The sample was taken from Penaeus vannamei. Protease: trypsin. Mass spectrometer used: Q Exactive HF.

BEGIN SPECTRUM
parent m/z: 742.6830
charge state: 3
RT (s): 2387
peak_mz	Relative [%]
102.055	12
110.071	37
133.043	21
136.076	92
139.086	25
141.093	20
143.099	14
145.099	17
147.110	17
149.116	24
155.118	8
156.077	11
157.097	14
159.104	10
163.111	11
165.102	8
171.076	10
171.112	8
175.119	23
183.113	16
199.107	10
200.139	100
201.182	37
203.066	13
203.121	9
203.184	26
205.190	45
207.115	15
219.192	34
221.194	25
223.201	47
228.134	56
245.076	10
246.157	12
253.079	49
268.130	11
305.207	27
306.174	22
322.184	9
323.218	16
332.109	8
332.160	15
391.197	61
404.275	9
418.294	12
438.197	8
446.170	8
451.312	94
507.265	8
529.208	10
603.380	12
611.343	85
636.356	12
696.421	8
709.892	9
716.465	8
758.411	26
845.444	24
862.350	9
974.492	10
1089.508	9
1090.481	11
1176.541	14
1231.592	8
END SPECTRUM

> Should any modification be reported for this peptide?
Yes, the following: carbamidomethylation on C7, carbamidomethylation on C15 and an iTRAQ 8-plex tag on K16.

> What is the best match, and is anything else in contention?
NLYPTSC(cam)TLSDESFC(cam)K(itraq8) (confident, 99%)

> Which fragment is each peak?
y1: 451.312
y2: 611.343
y2++: 306.174
y3: 758.411
y4: 845.444
y5: 974.492
y6: 1089.508
y7: 1176.541
b2: 228.134
b3: 391.197
a2: 200.139
PT-CO internal: 171.112
PT internal: 199.107
SD internal: 203.066
DE internal: 245.076
SDE internal: 332.109
PTSC(cam) internal: 446.170
E immonium: 102.055
C(cam) immonium: 133.043
Y immonium: 136.076

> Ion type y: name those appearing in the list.
y1, y2, y3, y4, y5, y6 and y7.

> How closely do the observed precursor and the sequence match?
The error is -0.7 ppm, given a calculated m/z of 742.6835.

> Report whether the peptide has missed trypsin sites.
Missed cleavages: none.